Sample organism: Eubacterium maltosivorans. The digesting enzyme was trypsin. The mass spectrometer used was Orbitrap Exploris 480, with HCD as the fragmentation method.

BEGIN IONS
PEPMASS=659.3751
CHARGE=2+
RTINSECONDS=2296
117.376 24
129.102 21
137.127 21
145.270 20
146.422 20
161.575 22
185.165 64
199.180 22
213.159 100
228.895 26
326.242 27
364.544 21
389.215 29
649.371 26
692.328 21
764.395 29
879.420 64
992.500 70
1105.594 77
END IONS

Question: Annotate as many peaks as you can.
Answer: 389.215 is y4, 649.371 is y6 +FL, 764.395 is y7 +D, 879.420 is y8 +D, 992.500 is y9 +I, 1105.594 is y10 +I, 213.159 is b2 +VL, 326.242 is b3 +I, 129.102 is y1-H2O, 185.165 is a2

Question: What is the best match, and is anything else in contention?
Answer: VLIIDDFLANGK
Probability: 99%
Close rivals: nothing close

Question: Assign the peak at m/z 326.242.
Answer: m/z 326.242 corresponds to b3, i.e. the first 3 residues (VLI), charge 1+.

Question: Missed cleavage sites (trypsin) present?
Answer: Missed cleavages: none.

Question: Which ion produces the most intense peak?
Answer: Ion b2 is the peak at m/z 213.159: the first 2 residues (VL), charge 1+.

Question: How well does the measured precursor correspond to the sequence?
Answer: The expected m/z is 659.3743, making the error +1.2 ppm.